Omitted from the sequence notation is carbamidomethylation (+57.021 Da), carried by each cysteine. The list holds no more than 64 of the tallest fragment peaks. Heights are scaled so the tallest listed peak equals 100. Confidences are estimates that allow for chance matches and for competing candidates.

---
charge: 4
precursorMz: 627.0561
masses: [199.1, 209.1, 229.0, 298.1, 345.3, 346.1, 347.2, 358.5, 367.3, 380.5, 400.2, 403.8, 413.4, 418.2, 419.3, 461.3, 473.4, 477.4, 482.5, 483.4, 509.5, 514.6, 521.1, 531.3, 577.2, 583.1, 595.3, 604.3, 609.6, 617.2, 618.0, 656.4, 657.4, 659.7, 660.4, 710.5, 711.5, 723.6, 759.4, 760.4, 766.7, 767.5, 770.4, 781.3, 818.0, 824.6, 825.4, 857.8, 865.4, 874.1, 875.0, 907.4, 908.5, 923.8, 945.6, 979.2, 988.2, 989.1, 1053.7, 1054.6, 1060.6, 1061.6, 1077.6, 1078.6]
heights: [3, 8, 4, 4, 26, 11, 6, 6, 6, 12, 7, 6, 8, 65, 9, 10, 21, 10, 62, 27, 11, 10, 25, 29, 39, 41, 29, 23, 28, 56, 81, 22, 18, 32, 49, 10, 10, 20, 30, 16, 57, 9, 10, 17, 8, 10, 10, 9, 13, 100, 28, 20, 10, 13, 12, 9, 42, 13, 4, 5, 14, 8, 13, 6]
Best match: AHSVNNHAKPM[+15.9949]EIDGEVEIPSSK - high, 90%
Mods: oxidation on M11; Formula: C105H169N31O38S; Theoretical neutral mass: 2504.1966 Da; Cleavages seen: 7 of 22; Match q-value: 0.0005; Protein: F-box-like/WD repeat-containing protein TBL1X (TBL1X, O60907); Location: 202-224
Annotated peaks: 209.1 [b2] | 367.3 [a4] | 400.2 [y4-H2O] | 418.2 [y4] | 419.3 [y4 isotope] | 473.4 [y9++] | 521.1 [b14+++] | 531.3 [y5] | 583.1 [b16+++ or y16+++] | 595.3 [a6] | 660.4 [y6] | 723.6 [b13++] | 759.4 [y7] | 766.7 [y21+++] | 781.3 [b14++ or b22-H2O+++] | 874.1 [b16++] | 923.8 [b17++] | 945.6 [y9] | 979.2 [b18-H2O++] | 988.2 [b18++] | 1060.6 [y10] | 1061.6 [y10 isotope]

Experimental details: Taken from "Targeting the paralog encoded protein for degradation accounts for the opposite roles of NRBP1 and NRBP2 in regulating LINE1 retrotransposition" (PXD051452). The sample comes from Homo sapiens. Recorded for this sample: strain: MCF-7; material: cells; extract: immunoprecipitate, in-gel trypsin digest. Digestion was done with trypsin. Fragment masses are of low resolution, good to about 0.5 m/z.